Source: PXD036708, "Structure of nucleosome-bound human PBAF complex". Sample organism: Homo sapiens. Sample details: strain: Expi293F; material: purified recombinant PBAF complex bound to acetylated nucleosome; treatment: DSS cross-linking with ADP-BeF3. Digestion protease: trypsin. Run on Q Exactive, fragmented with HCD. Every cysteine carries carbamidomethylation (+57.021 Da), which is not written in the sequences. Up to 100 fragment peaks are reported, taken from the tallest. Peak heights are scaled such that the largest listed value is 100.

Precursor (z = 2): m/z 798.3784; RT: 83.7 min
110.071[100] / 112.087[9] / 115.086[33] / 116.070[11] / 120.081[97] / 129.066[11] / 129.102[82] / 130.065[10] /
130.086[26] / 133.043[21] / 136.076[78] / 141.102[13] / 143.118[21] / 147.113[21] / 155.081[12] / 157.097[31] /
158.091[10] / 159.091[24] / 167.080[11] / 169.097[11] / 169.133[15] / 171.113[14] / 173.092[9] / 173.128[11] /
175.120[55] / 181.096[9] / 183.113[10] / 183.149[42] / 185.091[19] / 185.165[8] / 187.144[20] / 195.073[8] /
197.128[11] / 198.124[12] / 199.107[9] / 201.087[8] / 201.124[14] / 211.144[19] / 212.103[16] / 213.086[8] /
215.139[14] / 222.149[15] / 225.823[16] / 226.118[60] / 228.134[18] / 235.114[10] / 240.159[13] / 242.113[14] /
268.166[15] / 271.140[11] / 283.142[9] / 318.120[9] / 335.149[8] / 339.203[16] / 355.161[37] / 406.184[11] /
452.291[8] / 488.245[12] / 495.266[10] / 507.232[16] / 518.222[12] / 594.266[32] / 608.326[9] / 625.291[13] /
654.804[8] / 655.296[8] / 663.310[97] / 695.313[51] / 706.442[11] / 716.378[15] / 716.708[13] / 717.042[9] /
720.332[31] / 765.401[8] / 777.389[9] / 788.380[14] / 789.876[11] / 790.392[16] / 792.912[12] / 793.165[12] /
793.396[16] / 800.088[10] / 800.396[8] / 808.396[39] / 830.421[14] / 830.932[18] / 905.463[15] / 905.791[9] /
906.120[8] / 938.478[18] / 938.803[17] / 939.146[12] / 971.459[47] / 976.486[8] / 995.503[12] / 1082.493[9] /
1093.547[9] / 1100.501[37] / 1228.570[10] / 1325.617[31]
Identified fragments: {"y1 +R": 175.120, "y2 +C": 335.149, "y3 +A": 406.184, "y4 +T": 507.232, "y5 +S": 594.266, "y6 +T": 695.313, "y7 +L": 808.396, "y8 +Y": 971.459, "y9 +E": 1100.501, "y10 +Q": 1228.570, "y11 +P": 1325.617, "y11++": 663.310, "y12++ +N": 720.332, "b1 +(carb)-L": 157.097, "b2 +N": 271.140, "b5 +PQE": 625.291, "y1-NH3": 158.091, "y2-NH3": 318.120, "y7-H2O": 790.392, "y9-H2O": 1082.493, "a1": 129.102, "PQE internal": 355.161, "PQEY internal": 518.222, "imm R-NH3": 112.087, "imm C(cam)": 133.043, "imm Y": 136.076}
Interpretation: (carb)-LNPQEYLTSTACR
Chance of being right: 90%
Modified residues: carbamylation on the N-terminus | Mass error: +0.8 ppm | Backbone bonds with an ion: 12 of 12 | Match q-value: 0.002 | Neutral mass: 1594.742 Da | Order taken from the database: none